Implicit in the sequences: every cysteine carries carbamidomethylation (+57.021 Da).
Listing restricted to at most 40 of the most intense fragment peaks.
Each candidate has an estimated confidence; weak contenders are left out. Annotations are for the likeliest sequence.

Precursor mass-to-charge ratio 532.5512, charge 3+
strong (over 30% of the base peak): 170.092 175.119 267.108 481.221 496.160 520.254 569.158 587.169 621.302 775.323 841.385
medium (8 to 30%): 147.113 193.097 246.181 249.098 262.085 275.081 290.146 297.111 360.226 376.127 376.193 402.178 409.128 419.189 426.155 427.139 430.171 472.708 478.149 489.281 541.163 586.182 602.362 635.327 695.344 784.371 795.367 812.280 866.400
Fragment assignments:
ion	m/z
y1 +K	147.113
y2 +V	246.181
y3 +N	360.226
y4 +C	520.254
y5 +T	621.302
y6 +Y	784.371
y7 +G	841.385
b2 +Q[Deamidated]H	267.108
b3 +C	427.139
b4 +C	587.169
b7 +PAG	812.280
b2-H2O	249.098
b3-H2O	409.128
b4-H2O	569.158
int. TC	262.085
int. CN	275.081
int. TCN	376.127
Candidate peptides:
* Q[Deamidated]HCCPAGYTCNVK [firm]
Modified residues: deamidation on Q1
Elemental formula: C64H98N20O22S3
Monoisotopic mass: 1594.6327 Da
Precursor mass error: -0.6 ppm
Bonds covered: 10 of 12
Precursor neutral mass: 1594.632 Da

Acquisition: Origin (species): Homo sapiens. Conditions of this sample: material: cells; genotype: wild type EGFR; extract: EGFR immunoprecipitate; method: AP-MS, Q Exactive. Digestion of the proteins employed trypsin. The peptide ions were fragmented by HCD.